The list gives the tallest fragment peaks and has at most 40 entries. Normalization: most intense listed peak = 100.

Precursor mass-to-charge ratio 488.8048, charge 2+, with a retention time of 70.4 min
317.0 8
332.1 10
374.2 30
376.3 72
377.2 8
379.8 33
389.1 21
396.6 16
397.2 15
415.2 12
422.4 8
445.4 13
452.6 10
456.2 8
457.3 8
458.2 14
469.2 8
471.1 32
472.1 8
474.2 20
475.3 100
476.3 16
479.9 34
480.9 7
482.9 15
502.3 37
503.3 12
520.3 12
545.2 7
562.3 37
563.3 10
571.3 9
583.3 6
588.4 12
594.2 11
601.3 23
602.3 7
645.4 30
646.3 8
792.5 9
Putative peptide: SPFGIVK(tmt) (confidence 99%)
PTMs: a TMT 6/10/11-plex tag on K7 | Calculated monoisotopic mass: 975.5956 Da | Backbone bonds with an ion: 6 of 6 | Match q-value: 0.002 | Protein match: Zinc finger protein 638 (ZNF638, Q14966) | Protein positions: 383-389 | Species: Homo sapiens | Precursor neutral mass: 975.595 Da
Identified fragments:
ion	m/z
y1	376.3
y2	475.3
y3	588.4
y4	645.4
y5	792.5
y6^2+	445.4
b3	332.1
b4	389.1
b5	502.3
b6	601.3
y2-H2O	457.3
b6-H2O	583.3
a5	474.2
prec-H2O^2+	479.9
y1 13C	377.2
y2 13C	476.3
b5 13C	503.3
b6 13C	602.3
y4 13C	646.3

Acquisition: The biological source of the sample is Homo sapiens. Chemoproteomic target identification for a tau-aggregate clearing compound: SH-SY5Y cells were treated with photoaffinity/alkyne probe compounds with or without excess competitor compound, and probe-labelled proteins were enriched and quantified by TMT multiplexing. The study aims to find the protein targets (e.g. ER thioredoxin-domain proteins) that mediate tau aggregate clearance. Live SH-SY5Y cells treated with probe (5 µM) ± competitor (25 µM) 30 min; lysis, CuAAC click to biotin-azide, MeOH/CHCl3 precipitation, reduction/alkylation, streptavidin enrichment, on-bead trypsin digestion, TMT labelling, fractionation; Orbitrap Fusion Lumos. Sample details: strain: SH-SY5Y; material: cell lysate; extract: streptavidin enrichment of probe-labelled proteins. The protease here was trypsin. The measurements used Orbitrap Fusion Lumos as the mass spectrometer and CID for fragmentation. Fragment m/z values are accurate only to about 0.5.